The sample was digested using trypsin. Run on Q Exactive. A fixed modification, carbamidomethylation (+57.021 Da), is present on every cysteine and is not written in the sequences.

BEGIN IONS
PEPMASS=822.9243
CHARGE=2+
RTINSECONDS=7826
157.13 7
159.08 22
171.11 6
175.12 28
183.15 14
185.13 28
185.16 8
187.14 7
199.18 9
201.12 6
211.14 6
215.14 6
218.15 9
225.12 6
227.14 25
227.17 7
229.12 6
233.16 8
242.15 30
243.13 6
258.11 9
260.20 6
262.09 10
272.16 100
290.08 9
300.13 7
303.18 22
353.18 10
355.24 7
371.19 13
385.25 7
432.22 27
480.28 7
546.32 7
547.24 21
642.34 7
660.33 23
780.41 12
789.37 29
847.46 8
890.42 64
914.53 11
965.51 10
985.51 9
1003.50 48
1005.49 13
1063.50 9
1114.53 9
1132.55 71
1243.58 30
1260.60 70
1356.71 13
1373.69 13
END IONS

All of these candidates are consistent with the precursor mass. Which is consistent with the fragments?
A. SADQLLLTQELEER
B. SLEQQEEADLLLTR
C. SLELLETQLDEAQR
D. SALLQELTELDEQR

Candidate D, SALLQELTELDEQR. The matched b and y ions number 2 for A, 2 for B, 3 for C and 16 for D.

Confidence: firm, 99%
Peaks accounted for:
157.13	int(AL-CO)
159.08	b2
175.12	y1
185.13	int(AL)
187.14	int(LT-CO)
199.18	int(LL-CO)
201.12	int(LD-CO)
215.14	int(LT)
225.12	int(EL-H2O)
227.17	int(LL)
229.12	int(LD)
242.15	int(LQ)
243.13	int(EL)
258.11	int(QE)
272.16	b3
303.18	y2
353.18	int(LQE-H2O)
371.19	int(LQE)
385.25	b4
432.22	y3
547.24	y4
642.34	b6
660.33	y5
789.37	y6
890.42	y7
985.51	b9
1003.50	y8
1114.53	y9-H2O
1132.55	y9
1243.58	y10-NH3
1260.60	y10
1373.69	y11